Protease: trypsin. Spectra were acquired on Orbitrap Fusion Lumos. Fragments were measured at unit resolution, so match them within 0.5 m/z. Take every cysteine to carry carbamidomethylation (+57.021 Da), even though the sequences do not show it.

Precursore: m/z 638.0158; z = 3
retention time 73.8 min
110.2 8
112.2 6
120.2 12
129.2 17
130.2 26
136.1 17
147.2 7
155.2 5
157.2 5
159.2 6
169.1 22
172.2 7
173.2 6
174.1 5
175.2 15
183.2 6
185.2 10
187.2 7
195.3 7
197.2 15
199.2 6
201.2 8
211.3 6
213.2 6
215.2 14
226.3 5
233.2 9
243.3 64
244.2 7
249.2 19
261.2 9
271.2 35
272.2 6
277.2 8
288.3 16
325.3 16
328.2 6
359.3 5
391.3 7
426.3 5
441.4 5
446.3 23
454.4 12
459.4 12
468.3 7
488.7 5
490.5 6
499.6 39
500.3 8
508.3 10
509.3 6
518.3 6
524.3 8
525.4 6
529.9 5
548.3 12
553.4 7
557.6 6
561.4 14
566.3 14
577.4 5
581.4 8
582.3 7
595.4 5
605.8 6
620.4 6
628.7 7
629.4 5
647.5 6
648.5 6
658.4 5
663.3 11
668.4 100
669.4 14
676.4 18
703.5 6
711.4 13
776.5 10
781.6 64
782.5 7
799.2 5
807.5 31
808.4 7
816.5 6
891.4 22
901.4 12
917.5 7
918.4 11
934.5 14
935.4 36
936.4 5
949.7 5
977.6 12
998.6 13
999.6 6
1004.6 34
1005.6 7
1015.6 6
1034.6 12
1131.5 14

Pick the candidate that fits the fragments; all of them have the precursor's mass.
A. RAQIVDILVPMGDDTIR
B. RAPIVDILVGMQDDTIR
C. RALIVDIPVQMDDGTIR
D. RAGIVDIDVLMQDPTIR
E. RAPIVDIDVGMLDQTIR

C, RALIVDIPVQMDDGTIR.

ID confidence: very strong
Assigned peaks: 175.2 = y1 | 288.3 = y2 | 195.3 = y3++ | 446.3 = y4 | 561.4 = y5 | 676.4 = y6 | 807.5 = y7 | 935.4 = y8 | 468.3 = y8++ | 1034.6 = y9 | 1131.5 = y10 | 566.3 = y10++ | 454.4 = b4 | 277.2 = b5++ | 668.4 = b6 | 781.6 = b7 | 391.3 = b7++ | 977.6 = b9 | 157.2 = y1-H2O | 658.4 = y6-H2O | 917.5 = y8-H2O | 918.4 = y8-NH3 | 459.4 = y8-H2O++ | 129.2 = a1 | 669.4 = b6 isotope | 782.5 = b7 isotope | 808.4 = y7 isotope | 936.4 = y8 isotope